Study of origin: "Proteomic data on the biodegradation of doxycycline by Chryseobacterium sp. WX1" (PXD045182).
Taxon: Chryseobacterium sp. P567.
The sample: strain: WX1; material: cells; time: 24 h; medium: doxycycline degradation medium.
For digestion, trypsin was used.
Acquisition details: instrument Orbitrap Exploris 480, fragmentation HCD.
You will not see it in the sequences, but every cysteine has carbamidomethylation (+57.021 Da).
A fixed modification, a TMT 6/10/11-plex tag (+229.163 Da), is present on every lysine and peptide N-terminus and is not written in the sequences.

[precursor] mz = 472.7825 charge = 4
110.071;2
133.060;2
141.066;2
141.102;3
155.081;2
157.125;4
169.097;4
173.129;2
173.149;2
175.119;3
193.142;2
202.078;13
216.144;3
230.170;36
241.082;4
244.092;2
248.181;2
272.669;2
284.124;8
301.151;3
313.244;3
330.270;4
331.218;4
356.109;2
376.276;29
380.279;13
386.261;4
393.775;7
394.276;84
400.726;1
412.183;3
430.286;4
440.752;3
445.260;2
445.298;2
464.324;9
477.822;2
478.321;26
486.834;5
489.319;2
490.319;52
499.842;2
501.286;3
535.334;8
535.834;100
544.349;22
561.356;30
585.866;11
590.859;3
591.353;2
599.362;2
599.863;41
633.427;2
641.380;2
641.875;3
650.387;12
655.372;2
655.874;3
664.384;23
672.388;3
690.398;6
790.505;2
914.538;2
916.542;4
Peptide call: TVKPADQEANK
Certainty: high, 99%
Modifications: only the fixed ones; Formula: C74[13C]12H145N18[15N]3O25; Calculated mass: 1887.1034 Da; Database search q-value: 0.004; Precursor neutral mass: 1887.101 Da; Order taken from the database: P4-A5
Fragment annotation: b6++ = 535.83; b3++ = 394.28; y2+ = 490.32; b7++ = 599.86; intact tag = 230.17; y3+ = 561.36; y1+ = 376.28; b5++ = 478.32; b8++ = 664.38; internal PAD = 284.12; y4+ = 690.40; b2+ = 430.29; internal PA = 169.10; b1+ = 331.22; internal PADQ = 412.18; b8-NH3++ = 655.87; b7-H2O++ = 590.86; y4-H2O+ = 672.39; internal PA-CO = 141.10; b7-NH3++ = 591.35; internal DQ = 244.09; y3-NH3++ = 272.67; internal KPAD = 641.38; y5-H2O++ = 400.73